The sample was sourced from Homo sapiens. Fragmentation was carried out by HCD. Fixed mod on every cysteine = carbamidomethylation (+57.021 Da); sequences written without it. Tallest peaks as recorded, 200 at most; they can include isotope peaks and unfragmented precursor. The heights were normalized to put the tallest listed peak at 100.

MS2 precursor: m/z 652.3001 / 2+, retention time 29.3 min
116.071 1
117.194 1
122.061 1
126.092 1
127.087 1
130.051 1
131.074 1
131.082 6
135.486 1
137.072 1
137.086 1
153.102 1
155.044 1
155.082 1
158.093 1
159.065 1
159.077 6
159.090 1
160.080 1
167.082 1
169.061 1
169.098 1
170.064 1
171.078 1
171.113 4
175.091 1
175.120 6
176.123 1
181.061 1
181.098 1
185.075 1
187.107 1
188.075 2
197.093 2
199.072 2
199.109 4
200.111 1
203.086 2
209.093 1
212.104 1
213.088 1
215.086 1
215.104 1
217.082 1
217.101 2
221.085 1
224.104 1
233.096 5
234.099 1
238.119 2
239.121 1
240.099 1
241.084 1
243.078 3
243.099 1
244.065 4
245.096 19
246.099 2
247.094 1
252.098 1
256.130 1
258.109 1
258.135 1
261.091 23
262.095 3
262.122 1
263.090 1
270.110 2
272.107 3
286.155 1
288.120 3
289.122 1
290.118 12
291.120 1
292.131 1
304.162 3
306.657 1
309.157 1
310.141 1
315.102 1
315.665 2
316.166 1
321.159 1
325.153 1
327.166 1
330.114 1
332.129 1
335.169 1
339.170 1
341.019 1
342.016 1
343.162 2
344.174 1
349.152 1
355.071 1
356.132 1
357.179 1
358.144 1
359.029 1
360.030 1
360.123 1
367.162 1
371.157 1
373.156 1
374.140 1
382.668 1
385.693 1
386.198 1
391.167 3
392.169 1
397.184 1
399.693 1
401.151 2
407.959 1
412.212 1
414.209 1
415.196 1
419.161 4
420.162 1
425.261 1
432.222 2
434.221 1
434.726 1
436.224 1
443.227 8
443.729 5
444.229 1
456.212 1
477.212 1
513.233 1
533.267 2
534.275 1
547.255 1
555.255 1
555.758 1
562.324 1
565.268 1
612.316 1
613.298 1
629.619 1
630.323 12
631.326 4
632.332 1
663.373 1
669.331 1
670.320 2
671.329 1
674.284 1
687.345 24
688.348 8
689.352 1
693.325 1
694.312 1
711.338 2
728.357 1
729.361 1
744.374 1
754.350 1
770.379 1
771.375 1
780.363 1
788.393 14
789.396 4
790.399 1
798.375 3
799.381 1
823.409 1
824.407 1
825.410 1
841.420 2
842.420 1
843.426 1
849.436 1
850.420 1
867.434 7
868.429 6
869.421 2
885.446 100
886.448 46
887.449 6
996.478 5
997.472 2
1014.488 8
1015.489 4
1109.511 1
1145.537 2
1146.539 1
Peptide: SAMEPTGPTQER (confidence 0.99)
PTMs: none | Elemental formula: C52H86N16O21S | Calculated mass: 1302.5874 Da | Error: -1.4 ppm | Protein's organism: Homo sapiens | Stretches of unproven order: S1-A2
Labelled peaks:
885.446,y8+
886.448,y8+ 13C
687.345,y6+
261.091,ME internal
788.393,y7+
290.118,b3+
630.323,y5+
443.227,y8++
688.348,y6+ 13C
1014.488,y9+
867.434,y8-H2O+
159.077,b2+
131.082,a2+
175.120,y1+
887.449,y8+ 13C2
443.729,y8++ 13C
233.096,ME-CO internal
996.478,y9-H2O+
789.396,y7+ 13C
1015.489,y9+ 13C
199.109,PT internal
419.161,b4+
171.113,PT-CO internal
631.326,y5+ 13C
272.107,b3-H2O+
304.162,y2+
391.167,a4+
243.078,ME-H2O internal
262.095,ME internal 13C
533.267,y4+
432.222,y3+
238.119,PTG-H2O internal
997.472,y9-H2O+ 13C
1145.537,y10+
401.151,b4-H2O+
203.086,AM internal
670.320,y6-NH3+
175.091,AM-CO internal
127.087,GP-CO internal
332.129,AME internal
434.221,y8-H2O++
181.098,PT-H2O internal
291.120,b3+ 13C
256.130,PTG internal
613.298,y5-NH3+
1146.539,y10+ 13C
770.379,y7-H2O+
358.144,MEP internal
444.229,y8++ 13C2
262.122,a3+
456.212,PTQE internal
309.157,PTQ-H2O internal
669.331,y6-H2O+
612.316,y5-H2O+
234.099,ME-CO internal 13C
385.693,y7-H2O++
534.275,y4+ 13C
415.196,y3-NH3+
420.162,b4+ 13C
327.166,PTQ internal
258.109,QE internal
689.352,y6+ 13C2
674.284,b7+
155.082,GP internal
392.169,a4+ 13C
357.179,TGPT internal
790.399,y7+ 13C2
671.329,y6-NH3+ 13C
414.209,y3-H2O+
632.332,y5+ 13C2
386.198,y7-H2O++ 13C
239.121,PTG-H2O internal 13C
344.174,y6++
434.726,y8-H2O++ 13C
240.099,QE-H2O internal
335.169,y6-H2O++
286.155,y2-H2O+
176.123,y1+ 13C
200.111,PT internal 13C
158.093,y1-NH3+
160.080,b2+ 13C